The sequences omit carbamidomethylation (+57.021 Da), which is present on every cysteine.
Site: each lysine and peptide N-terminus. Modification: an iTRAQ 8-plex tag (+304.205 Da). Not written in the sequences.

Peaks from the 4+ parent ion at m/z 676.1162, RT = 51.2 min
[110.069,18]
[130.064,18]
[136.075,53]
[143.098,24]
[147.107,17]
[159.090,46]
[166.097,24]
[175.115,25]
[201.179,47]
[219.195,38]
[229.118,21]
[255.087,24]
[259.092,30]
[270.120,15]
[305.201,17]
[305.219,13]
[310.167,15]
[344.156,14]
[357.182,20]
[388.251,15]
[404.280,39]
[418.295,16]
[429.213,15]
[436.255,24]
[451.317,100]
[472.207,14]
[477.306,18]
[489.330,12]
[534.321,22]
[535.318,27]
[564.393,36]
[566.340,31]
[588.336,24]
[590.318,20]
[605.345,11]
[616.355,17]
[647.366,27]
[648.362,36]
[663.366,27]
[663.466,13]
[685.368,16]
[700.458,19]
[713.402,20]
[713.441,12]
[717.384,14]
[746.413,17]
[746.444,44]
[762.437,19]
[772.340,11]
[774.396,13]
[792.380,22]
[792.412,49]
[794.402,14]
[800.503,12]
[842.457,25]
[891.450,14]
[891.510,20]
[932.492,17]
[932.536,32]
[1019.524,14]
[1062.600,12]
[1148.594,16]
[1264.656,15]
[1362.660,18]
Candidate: TAGEEVQEVDIISAIEFDK (0.99)
Modified residues: only the fixed ones
Molecular formula: C105[13C]14H193N27[15N]2O41
Precursor error: +1.4 ppm
Share of listed intensity explained: 25%
Residues the ladder does not order: T1-A2, V6-Q7, V9-D10, I11-I15
Peaks accounted for: 451.317 y1; 472.207 int. QEVD; 477.306 b2; 534.321 b3; 566.340 y2; 605.345 y8-17^2; 663.366 b4; 713.402 y3; 774.396 b5-18; 792.412 b5; 842.457 y4; 1019.524 b7; 1148.594 b8; 1362.660 b10

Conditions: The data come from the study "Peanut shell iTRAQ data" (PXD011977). The sample is from Arachis hypogaea. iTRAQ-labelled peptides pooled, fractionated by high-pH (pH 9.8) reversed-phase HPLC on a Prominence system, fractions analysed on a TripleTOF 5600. Experimental condition: run type: fraction series; material: shell; extract: high-pH reversed-phase peptide fraction; itraq channels: mixed treatment conditions. Proteolysis: trypsin. MS/MS acquired on TripleTOF 5600.